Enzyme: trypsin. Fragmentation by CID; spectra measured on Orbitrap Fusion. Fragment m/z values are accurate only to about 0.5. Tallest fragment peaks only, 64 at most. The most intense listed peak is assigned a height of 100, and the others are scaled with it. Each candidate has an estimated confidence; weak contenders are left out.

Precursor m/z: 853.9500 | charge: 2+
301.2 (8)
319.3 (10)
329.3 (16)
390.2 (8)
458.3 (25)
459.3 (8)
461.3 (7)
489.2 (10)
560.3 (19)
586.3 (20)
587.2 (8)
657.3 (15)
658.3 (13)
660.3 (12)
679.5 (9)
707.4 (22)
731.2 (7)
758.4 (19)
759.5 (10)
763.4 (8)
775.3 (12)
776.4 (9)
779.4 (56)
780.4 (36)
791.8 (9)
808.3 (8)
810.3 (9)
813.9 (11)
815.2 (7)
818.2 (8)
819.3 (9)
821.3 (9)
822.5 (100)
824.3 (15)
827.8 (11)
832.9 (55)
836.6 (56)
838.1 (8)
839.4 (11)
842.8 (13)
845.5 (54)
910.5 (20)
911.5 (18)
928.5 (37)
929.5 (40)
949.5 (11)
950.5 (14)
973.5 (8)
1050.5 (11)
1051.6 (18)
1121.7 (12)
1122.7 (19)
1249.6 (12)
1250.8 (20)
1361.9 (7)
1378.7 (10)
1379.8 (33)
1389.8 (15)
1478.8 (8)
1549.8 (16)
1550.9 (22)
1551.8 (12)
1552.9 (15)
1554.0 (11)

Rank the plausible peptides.
- (tmt)-VEQATK(ac)PSFESGR [very high, 99%]

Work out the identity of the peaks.
y3 319.3; b1 329.3; y7^2 390.2; b2 458.3; b2 iso1 459.3; b3 586.3; b3 iso1 587.2; b4 657.3; b5 758.4; b5 iso1 759.5; y7 779.4; y7 iso1 780.4; b6-H2O 910.5; b6 928.5; y8 949.5; y9 1050.5; y10 1121.7; y11 1249.6; y12 1378.7

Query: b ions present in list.
b1, b2, b3, b4, b5 and b6.

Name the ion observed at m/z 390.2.
The m/z 390.2 peak is y7^2, meaning the last 7 residues (PSFESGR), charge 2+.

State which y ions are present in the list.
y3, y7, y8, y9, y10, y11 and y12.